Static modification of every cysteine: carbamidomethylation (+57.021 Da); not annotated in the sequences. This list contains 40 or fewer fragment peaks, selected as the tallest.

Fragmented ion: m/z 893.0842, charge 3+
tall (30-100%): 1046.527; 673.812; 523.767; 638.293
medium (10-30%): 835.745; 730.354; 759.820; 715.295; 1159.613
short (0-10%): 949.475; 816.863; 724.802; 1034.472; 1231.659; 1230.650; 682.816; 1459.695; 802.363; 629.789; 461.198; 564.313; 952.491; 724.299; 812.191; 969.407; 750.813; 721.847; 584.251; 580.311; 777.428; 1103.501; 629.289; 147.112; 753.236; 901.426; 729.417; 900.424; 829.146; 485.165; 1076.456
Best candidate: unidentified

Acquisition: The origin of the sample is Homo sapiens. Proteins were proteolysed with trypsin. The measurements used Orbitrap Fusion Lumos as the mass spectrometer and HCD for fragmentation.